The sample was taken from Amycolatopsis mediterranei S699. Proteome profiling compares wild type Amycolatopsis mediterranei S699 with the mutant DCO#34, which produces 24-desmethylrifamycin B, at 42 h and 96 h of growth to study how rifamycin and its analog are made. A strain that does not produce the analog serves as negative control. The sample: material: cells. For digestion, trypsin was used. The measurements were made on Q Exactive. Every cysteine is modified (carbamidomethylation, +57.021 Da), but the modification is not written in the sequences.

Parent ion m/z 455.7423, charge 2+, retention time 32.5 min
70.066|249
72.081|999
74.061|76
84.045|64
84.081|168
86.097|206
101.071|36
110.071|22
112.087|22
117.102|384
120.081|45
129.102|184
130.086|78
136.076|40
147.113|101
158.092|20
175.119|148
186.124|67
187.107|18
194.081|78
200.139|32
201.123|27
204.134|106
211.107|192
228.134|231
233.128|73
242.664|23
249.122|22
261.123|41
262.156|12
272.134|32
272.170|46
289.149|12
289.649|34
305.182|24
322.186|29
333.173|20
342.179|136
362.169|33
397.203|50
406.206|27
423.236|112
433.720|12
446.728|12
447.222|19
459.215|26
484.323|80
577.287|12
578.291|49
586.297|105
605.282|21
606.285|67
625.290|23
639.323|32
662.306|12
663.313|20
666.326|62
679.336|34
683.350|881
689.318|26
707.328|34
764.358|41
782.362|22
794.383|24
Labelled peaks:
immonium P	70.066
immonium V	72.081
immonium T	74.061
immonium Q-NH3	84.045
immonium Q	101.071
immonium R-NH3	112.087
immonium F	120.081
immonium Y	136.076
y1-NH3	158.092
y1	175.119
a2	200.139
b2-NH3	211.107
b2	228.134
PY-CO internal	233.128
TF internal	249.122
PY internal	261.123
y2	322.186
y5-H2O++	333.173
y5++	342.179
PYT internal	362.169
y6-H2O++	397.203
y6++	406.206
y3	423.236
y4	586.297
y5-NH3	666.326
y5	683.350
y6-NH3	794.383
Proposed sequence: VQPYTFR - high, 99%
Chemical formula: C43H63N11O11 | Theoretical neutral mass: 909.4709 Da | Intensity explained: 64% | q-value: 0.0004 | Protein match: glycerophosphodiester phosphodiesterase (RAM_46605, A0A9R0UEA7) | Protein positions: 317-323 | Order not shown by the fragments: none